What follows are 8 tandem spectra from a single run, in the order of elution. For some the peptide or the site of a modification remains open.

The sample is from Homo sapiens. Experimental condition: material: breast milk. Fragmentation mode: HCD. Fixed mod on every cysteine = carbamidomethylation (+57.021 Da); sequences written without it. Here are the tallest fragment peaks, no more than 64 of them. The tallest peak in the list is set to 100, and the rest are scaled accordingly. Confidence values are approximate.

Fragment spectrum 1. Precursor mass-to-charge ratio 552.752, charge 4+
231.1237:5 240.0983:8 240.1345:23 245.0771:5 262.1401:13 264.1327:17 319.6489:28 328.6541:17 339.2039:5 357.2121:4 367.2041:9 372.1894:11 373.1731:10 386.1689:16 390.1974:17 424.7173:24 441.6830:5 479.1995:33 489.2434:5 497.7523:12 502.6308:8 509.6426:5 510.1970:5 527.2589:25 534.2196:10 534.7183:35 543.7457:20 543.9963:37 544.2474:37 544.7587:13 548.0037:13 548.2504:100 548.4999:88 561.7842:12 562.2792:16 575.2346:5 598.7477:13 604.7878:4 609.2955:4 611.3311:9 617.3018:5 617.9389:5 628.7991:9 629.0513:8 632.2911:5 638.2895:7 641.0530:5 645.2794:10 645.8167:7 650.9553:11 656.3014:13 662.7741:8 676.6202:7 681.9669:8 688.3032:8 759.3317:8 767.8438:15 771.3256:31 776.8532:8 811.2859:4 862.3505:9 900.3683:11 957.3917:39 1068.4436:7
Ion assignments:
m/z 240.13: b2-H2O
m/z 245.08: ED internal
m/z 262.14: y2
m/z 264.13: y4^2
m/z 319.65: y5-H2O^2
m/z 328.65: y5^2
m/z 339.20: b3-H2O
m/z 357.21: b3
m/z 367.20: b6-H2O^2
m/z 372.19: y3-H2O
m/z 373.17: y3-NH3
m/z 386.17: y6^2
m/z 390.20: y3
m/z 424.72: b7-H2O^2
m/z 441.68: y7-H2O^2
m/z 479.20: y8^2
m/z 489.24: b8-NH3^2
m/z 497.75: b8^2
m/z 510.20: HEDQ internal
m/z 527.26: y4
m/z 534.72: y9-H2O^2
m/z 548.25: p-H2O^4
m/z 548.50: p-NH3^4
m/z 561.78: b9^2
m/z 575.23: y14^3
m/z 598.75: y10-H2O^2
m/z 617.30: b10-H2O^2
m/z 617.94: y15^3
m/z 638.29: y5-H2O
m/z 645.82: b11-H2O^2
m/z 650.96: y16^3
m/z 656.30: y5
m/z 662.77: y11-H2O^2
m/z 767.84: b13-H2O^2
m/z 771.33: y6
m/z 776.85: b13^2
m/z 862.35: y14^2
m/z 900.37: y7
m/z 957.39: y8
m/z 1068.44: y9-H2O
Possible sequences: {"EKVKHEDQQQ[+0.9840]GEDEHQDK": "50%", "EKVKHEDQQ[+0.9840]QGEDEHQDK": "40%", "EKVKHEDQ[+0.9840]QQGEDEHQDK": "5%"}

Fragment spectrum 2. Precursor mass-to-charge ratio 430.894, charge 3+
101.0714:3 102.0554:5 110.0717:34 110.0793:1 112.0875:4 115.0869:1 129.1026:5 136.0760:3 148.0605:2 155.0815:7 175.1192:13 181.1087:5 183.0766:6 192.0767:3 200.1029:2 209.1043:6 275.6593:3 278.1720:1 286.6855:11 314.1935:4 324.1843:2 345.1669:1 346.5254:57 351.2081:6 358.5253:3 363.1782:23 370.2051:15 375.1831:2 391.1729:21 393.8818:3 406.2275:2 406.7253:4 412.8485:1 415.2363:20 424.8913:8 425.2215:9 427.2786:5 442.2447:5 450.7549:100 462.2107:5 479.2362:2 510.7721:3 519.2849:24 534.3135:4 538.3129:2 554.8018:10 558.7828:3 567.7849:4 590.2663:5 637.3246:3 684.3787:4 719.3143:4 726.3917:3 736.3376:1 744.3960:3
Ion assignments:
m/z 101.07: imm Q
m/z 102.06: imm E
m/z 110.07: imm H
m/z 112.09: imm R-NH3
m/z 155.08: a2
m/z 175.12: y1
m/z 181.11: AH-CO internal
m/z 183.08: b2
m/z 200.10: AQ internal
m/z 209.10: AH internal
m/z 278.17: y4-NH3^2
m/z 286.69: y4^2
m/z 314.19: y2-NH3
m/z 346.53: y8^3
m/z 351.21: y5^2
m/z 363.18: a4
m/z 370.21: y9^3
m/z 391.17: b4
m/z 393.88: y10^3
m/z 406.23: y6-H2O^2
m/z 406.73: y6-NH3^2
m/z 415.24: y6^2
m/z 424.89: p-H2O^3
m/z 425.22: p-NH3^3
m/z 427.28: y3-NH3
m/z 442.24: y7-NH3^2
m/z 450.75: y7^2
m/z 462.21: b5
m/z 510.77: y8-NH3^2
m/z 519.28: y8^2
m/z 554.80: y9^2
m/z 558.78: b10^2
m/z 590.27: b6
m/z 684.38: y5-NH3
m/z 719.31: b7
Possible sequences: {"[-17.0265]-QAAHAQEQIRR": "99%"}

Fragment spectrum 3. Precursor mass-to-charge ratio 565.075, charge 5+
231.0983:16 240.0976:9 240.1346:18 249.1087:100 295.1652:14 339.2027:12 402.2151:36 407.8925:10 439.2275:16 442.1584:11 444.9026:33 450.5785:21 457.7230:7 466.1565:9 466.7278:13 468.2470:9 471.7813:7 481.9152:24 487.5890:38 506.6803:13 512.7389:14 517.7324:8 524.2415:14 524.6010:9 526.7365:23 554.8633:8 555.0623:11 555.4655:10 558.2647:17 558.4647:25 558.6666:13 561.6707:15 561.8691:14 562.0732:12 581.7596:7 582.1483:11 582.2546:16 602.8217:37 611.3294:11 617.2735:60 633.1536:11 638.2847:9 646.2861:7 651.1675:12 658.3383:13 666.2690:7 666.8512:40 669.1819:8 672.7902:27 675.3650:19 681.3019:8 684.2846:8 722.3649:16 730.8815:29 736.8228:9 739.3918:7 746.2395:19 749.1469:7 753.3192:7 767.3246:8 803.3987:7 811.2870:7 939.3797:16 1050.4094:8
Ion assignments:
m/z 240.13: b2
m/z 295.17: y2
m/z 339.20: b3
m/z 402.22: b10^3
m/z 444.90: b11^3
m/z 457.72: y7-H2O^2
m/z 466.73: y7^2
m/z 468.25: b4
m/z 471.78: b8-H2O^2
m/z 487.59: b12^3
m/z 524.24: y8^2
m/z 561.67: p-NH3^5
m/z 561.87: p-NH3^5+i
m/z 562.07: p-NH3^5+2i
m/z 602.82: b10^2
m/z 617.27: y10^2
m/z 658.34: b11-NH3^2
m/z 666.85: b11^2
m/z 672.79: y11-NH3^2
m/z 681.30: y11^2
m/z 722.36: b12-NH3^2
m/z 730.88: b12^2
m/z 736.82: y12-NH3^2
m/z 803.40: y6
Possible sequences: {"[-17.0265]-QKVEKVKHEDQQQGEDEHQDKIY": "99%"}

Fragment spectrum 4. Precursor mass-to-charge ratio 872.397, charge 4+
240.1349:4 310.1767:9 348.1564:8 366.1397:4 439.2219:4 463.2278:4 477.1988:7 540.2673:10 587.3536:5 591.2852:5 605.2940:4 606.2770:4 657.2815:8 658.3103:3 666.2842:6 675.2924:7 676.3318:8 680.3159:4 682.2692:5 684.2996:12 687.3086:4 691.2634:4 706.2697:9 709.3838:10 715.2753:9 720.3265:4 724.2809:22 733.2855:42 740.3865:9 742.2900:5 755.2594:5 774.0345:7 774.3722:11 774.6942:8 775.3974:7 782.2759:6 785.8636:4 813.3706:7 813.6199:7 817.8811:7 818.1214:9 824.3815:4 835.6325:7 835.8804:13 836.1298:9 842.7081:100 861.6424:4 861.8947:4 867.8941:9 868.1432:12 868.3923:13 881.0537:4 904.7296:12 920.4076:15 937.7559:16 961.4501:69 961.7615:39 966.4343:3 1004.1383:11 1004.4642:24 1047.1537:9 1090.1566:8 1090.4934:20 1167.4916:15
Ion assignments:
m/z 348.16: b3
m/z 463.23: y5
m/z 477.20: b4
m/z 591.29: y6
m/z 605.29: b5
m/z 676.33: b6
m/z 720.33: y7
m/z 774.03: b22^3
m/z 774.37: b22^3+i
m/z 775.40: b7
m/z 824.38: b15^2
m/z 835.63: y33^4
m/z 835.88: y33^4+i
m/z 836.13: y33^4+2i
m/z 842.71: y25^3
m/z 867.89: p-H2O^4
m/z 868.14: p-NH3^4
m/z 868.39: p-NH3^4+i
m/z 881.05: y26^3
m/z 904.73: y27^3
m/z 920.41: y19^2
m/z 937.76: y28^3
m/z 1004.14: y30^3
m/z 1004.46: y30^3+i
m/z 1047.15: y31^3
m/z 1090.16: y32^3
m/z 1090.49: y32^3+i
m/z 1167.49: y12
Possible sequences: {"FAEEKAVADTRDQADGSRASVDSGSSEEQGGSSR": "90%"}

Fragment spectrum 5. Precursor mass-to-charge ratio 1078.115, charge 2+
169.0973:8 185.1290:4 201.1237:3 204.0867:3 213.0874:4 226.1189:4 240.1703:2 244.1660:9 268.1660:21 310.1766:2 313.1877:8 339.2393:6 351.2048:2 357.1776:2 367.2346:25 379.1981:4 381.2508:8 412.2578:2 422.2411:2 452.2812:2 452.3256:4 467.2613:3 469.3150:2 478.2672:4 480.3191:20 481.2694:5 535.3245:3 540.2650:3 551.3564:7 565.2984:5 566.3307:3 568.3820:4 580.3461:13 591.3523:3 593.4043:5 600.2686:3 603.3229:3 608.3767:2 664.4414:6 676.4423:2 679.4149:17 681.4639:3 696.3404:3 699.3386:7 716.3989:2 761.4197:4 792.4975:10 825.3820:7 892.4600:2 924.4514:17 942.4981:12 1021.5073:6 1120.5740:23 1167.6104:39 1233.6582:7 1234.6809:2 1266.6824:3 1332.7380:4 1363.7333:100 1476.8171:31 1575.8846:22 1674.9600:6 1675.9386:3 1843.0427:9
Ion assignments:
m/z 169.10: PA internal
m/z 185.13: b2
m/z 226.12: QP internal
m/z 244.17: y2
m/z 268.17: PAV internal
m/z 313.19: b3
m/z 367.23: PAVV internal
m/z 422.24: PVPQ internal
m/z 480.32: PAVVL internal
m/z 565.30: PQPEI internal
m/z 580.35: b6
m/z 600.27: PEIME internal
m/z 603.32: y5
m/z 679.41: b7
m/z 696.34: PQPEIM internal
m/z 699.34: PEIMEV internal
m/z 716.40: y6
m/z 792.50: b8
m/z 942.50: y8
m/z 1167.61: y10
m/z 1266.68: y11
m/z 1363.73: y12
m/z 1476.82: y13
m/z 1575.88: y14
m/z 1674.96: y15
m/z 1843.04: y17
Possible sequences: {"LAQPAVVLPVPQPEIMEVPK": "99%"}

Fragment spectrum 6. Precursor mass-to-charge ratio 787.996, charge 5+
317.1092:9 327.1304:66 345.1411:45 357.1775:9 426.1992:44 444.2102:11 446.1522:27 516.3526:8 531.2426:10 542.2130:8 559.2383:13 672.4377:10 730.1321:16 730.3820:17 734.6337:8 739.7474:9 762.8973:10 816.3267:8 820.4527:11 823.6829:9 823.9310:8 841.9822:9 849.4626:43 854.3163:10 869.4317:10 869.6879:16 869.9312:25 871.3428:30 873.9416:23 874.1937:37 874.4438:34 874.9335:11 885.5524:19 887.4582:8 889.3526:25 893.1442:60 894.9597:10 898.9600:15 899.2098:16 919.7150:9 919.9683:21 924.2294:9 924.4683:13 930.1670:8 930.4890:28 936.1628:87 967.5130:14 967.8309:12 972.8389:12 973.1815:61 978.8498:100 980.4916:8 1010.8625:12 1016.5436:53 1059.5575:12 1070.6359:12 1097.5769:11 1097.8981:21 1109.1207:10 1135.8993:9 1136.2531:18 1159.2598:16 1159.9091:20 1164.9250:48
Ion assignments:
m/z 317.11: SDN internal
m/z 327.13: b3-H2O
m/z 345.14: b3
m/z 357.18: NEL internal
m/z 426.20: b4-H2O
m/z 444.21: b4
m/z 446.15: SDNE internal
m/z 516.35: y4
m/z 531.24: b5
m/z 672.44: y6
m/z 739.75: y20^3
m/z 820.45: y22^3
m/z 841.98: y15^2
m/z 849.46: y23^3
m/z 871.34: b8-H2O
m/z 885.55: y8
m/z 889.35: b8
m/z 893.14: y24^3
m/z 936.16: y25^3
m/z 978.85: y26^3
m/z 1016.54: y27^3
m/z 1059.56: y28^3
m/z 1070.64: y10
m/z 1097.58: y29^3
m/z 1109.12: y20^2
m/z 1135.90: y30^3
m/z 1164.93: y31^3
Possible sequences: {"DQTVSDNELQEMSNQGSKYVNKEIQNAVNGVKQIK": "99%"}

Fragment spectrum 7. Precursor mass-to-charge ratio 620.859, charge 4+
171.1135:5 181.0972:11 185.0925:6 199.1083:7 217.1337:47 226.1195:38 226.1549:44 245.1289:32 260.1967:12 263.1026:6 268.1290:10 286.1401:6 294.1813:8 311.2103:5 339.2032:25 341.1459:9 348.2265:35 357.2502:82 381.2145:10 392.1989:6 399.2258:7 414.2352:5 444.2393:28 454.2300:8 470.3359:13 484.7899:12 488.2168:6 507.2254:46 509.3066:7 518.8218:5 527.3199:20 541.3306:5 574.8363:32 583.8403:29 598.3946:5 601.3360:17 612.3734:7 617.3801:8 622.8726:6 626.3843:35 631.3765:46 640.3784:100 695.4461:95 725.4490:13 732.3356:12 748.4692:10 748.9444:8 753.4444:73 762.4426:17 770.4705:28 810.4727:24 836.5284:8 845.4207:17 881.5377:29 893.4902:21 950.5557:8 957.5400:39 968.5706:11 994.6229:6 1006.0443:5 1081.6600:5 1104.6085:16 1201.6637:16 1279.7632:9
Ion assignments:
m/z 171.11: PT-CO internal
m/z 181.10: PT-H2O internal
m/z 185.09: SP internal
m/z 199.11: PT internal
m/z 217.13: PF-CO internal
m/z 226.12: PQ internal
m/z 226.15: PK internal
m/z 245.13: PF internal
m/z 260.20: y2
m/z 263.10: FD internal
m/z 268.13: SPT-H2O internal
m/z 286.14: SPT internal
m/z 339.20: PQI internal
m/z 341.15: DPQ internal
m/z 348.23: y6^2
m/z 357.25: y3
m/z 392.20: PFF internal
m/z 399.23: SPTI internal
m/z 414.24: KSPT internal
m/z 444.24: b4
m/z 454.23: DPQI internal
m/z 470.34: y4
m/z 484.79: b9^2
m/z 488.22: FDPQ internal
m/z 507.23: PFFD internal
m/z 574.84: b11-H2O^2
m/z 583.84: b11^2
m/z 598.39: y5
m/z 601.34: y10^2
m/z 631.38: b12-H2O^2
m/z 640.38: b12^2
m/z 695.45: y6
m/z 725.45: a7
m/z 732.34: PFFDPQ internal
m/z 753.44: b7
m/z 762.44: b14^2
m/z 810.47: y7
m/z 881.54: b8
m/z 893.49: b16^2
m/z 950.56: b9-H2O
m/z 957.54: y8
m/z 968.57: b9
m/z 1006.04: b18^2
m/z 1104.61: y9
m/z 1201.66: y10
m/z 1279.76: b12
Possible sequences: {"GRVMPVLKSPTIPFFDPQIPKL": "99%"}

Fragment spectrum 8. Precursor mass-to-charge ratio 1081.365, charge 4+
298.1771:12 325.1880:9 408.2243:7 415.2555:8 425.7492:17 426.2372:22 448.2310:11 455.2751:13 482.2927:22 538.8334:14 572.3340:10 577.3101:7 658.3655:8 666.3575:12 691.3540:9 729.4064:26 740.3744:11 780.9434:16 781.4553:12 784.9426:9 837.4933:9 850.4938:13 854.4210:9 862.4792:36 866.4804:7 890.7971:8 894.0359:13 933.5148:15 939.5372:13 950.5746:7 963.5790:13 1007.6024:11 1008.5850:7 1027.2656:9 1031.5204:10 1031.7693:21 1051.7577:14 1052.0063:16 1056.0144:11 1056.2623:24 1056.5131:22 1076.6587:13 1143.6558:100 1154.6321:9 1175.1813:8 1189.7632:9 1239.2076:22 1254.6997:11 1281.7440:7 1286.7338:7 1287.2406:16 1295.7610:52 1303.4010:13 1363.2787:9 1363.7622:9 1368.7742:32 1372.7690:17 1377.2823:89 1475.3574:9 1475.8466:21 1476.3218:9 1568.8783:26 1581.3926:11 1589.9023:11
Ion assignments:
m/z 298.18: PVT internal
m/z 325.19: PVQ internal
m/z 415.26: y4
m/z 425.75: b8^2
m/z 426.24: LNPT internal
m/z 448.23: PVHN internal
m/z 455.28: b4
m/z 482.29: b9^2
m/z 538.83: b10^2
m/z 572.33: y11^2
m/z 577.31: PTHQI internal
m/z 658.37: PVHNPI internal
m/z 666.36: y6
m/z 740.37: PTHQIY internal
m/z 780.94: b14^2
m/z 784.94: y15^2
m/z 837.49: b15^2
m/z 850.49: b8
m/z 862.48: y8
m/z 866.48: y16^2
m/z 894.04: b16^2
m/z 933.51: y9
m/z 950.57: b17^2
m/z 963.58: b9
m/z 1007.60: b18^2
m/z 1076.66: b10
m/z 1143.66: y11
m/z 1154.63: y21^2
m/z 1175.18: b21^2
m/z 1189.76: b11
m/z 1239.21: b22^2
m/z 1254.70: y12-NH3
m/z 1286.73: b23-H2O^2
m/z 1287.24: b23-NH3^2
m/z 1295.76: b23^2
m/z 1368.77: b24-NH3^2
m/z 1372.77: y13
m/z 1377.28: b24^2
m/z 1475.36: b26^2
m/z 1475.85: b26^2+i
m/z 1568.88: y15
m/z 1581.39: b28-NH3^2
m/z 1589.90: b28^2
Possible sequences: {"QRAVPVQALLLNQELLLNPTHQIYPVTQPLAPVHNPISV via the M+1 peak": "90%"}